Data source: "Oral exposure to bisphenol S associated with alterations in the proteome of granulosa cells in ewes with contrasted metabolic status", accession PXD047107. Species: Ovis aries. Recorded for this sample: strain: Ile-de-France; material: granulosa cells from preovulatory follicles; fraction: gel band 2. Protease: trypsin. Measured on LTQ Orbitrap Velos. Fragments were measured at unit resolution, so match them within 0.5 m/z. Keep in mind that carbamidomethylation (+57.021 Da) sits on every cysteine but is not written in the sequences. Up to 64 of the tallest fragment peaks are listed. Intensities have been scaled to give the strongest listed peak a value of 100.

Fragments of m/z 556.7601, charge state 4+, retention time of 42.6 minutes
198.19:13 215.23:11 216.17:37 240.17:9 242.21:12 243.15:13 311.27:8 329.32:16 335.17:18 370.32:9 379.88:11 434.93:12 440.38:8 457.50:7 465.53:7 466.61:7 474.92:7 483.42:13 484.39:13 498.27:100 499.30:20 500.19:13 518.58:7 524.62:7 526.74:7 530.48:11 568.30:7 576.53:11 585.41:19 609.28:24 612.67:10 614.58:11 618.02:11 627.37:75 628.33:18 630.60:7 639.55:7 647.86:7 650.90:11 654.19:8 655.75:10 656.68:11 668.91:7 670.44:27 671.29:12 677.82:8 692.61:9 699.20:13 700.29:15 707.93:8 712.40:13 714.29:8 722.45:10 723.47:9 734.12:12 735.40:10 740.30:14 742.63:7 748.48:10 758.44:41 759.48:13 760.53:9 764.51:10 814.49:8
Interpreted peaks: {"y2": 335.17, "y3": 498.27, "y4": 627.37, "y5": 758.44, "y5(2+)": 379.88, "y10(2+)": 655.75, "b2": 216.17, "b3": 329.32, "b5": 585.41, "b13(2+)": 734.12, "y4-18": 609.28, "y5-18": 740.30, "b2-18": 198.19, "b3-18": 311.27, "b5-17": 568.30, "y3 iso1": 499.30, "y4 iso1": 628.33, "y5 iso1": 759.48}
Putative peptide: SKIQKLESDVSTQMEYCR and a sodium ion in place of a proton (+21.982 Da), position not fixed by the fragments - 0.90
Precursor neutral mass: 2223.011 Da